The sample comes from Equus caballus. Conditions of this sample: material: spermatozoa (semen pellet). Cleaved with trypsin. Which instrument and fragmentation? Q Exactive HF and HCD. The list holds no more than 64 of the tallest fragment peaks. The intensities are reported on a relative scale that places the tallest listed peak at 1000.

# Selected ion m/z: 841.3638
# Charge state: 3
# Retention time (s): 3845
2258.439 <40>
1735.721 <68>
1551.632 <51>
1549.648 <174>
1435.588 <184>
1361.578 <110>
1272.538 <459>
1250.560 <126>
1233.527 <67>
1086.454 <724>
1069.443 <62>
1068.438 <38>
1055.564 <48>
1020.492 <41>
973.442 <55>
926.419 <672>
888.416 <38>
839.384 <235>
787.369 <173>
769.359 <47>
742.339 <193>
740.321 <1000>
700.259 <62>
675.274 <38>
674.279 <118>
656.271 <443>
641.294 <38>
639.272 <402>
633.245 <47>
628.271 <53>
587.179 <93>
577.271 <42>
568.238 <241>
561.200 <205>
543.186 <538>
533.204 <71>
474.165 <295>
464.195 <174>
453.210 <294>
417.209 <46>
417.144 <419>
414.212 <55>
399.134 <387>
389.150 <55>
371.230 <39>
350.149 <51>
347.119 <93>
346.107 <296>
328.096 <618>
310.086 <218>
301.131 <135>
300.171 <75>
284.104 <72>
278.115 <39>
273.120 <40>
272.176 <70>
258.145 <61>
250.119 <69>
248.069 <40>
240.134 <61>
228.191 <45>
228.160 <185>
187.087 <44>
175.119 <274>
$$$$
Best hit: C(+39.99)TTAGSLLWNYWC(+57.02)SVTADYDR (prob. 0.70)
Measured neutral mass: 2521.070 Da
Ion assignments: 740.32 y6 | 1086.45 y9 | 926.42 y8 | 328.10 b3-H2O | 543.19 b6-H2O | 1272.54 y10 | 656.27 b7-H2O | 417.14 b4 | 639.27 y5 | 399.13 b4-H2O | 346.11 b3 | 474.17 b5 | 453.21 y3 | 175.12 y1 | 568.24 y4 | 839.38 y7 | 561.20 b6 | 1435.59 y11 | 1549.65 y12 | 464.20 internal-WNY | 787.37 b8 | 301.13 internal-WN | 1250.56 b11 | 674.28 b7 | 347.12 internal-WC(+57.02) | 300.17 internal-LW | 533.20 a6 | 272.18 internal-LW-CO | 250.12 internal-NY-CO | 1735.72 y13 | 1233.53 b11-NH3 | 1069.44 y9-NH3 | 258.15 internal-GSL | 240.13 internal-GSL-H2O | 973.44 b9 | 414.21 internal-LWN | 389.15 a4 | 350.15 internal-YW | 769.36 b8-H2O | 248.07 internal-C(+57.02)S | 273.12 y2-NH3 | 371.23 internal-GSLL | 278.12 internal-NY | 1068.44 y9-H2O